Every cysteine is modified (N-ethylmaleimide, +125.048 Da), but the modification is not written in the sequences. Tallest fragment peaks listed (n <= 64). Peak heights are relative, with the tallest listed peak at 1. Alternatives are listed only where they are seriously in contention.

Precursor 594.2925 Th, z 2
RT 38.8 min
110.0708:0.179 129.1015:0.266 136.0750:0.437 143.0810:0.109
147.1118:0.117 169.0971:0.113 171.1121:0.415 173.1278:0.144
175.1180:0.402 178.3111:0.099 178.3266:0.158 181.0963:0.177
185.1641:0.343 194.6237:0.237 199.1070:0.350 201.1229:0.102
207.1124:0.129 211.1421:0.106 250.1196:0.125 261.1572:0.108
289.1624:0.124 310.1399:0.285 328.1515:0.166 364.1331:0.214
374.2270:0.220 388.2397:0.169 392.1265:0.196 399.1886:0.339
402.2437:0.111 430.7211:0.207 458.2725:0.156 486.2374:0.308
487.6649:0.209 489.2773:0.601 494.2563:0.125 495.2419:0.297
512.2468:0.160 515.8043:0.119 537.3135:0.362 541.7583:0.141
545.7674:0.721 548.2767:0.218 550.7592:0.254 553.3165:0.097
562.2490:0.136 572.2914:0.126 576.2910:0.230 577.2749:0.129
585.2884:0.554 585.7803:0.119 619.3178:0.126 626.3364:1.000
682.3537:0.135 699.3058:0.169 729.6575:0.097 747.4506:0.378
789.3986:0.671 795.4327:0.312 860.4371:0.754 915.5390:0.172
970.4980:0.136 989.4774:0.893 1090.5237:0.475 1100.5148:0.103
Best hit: PTEAYHSLNR
Conf.: 99%
Modifications: none; Chemical formula: C51H78N16O17; Calculated monoisotopic mass: 1186.5731 Da; Error: -2.2 ppm; Backbone bonds with an ion: 9 of 9; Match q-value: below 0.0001; Cleavage: one end was not made by the enzyme
Assignments: 110.0708 -> imm. H; 136.0750 -> imm. Y; 171.1121 -> a2+; 173.1278 -> int. SL-CO; 175.1180 -> y1+; 181.0963 -> b2-H2O+; 199.1070 -> b2+; 201.1229 -> int. SL; 289.1624 -> y2+; 310.1399 -> b3-H2O+; 328.1515 -> b3+; 399.1886 -> b4+; 402.2437 -> y3+; 430.7211 -> y7++; 486.2374 -> y8-H2O++; 489.2773 -> y4+; 495.2419 -> y8++; 545.7674 -> y9++; 562.2490 -> b5+; 585.2884 -> precursor-H2O++; 585.7803 -> precursor-NH3++; 626.3364 -> y5+; 699.3058 -> b6+; 789.3986 -> y6+; 860.4371 -> y7+; 989.4774 -> y8+; 1090.5237 -> y9+

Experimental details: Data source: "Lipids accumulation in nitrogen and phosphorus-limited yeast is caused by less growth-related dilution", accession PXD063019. Species listed for the study: Yarrowia lipolytica and Rhodotorula toruloides. Conditions of this sample: strain: IFO0880; material: cells; method: label-free data-dependent acquisition, Orbitrap Fusion Lumos. Enzyme: trypsin. The method of fragmentation was HCD.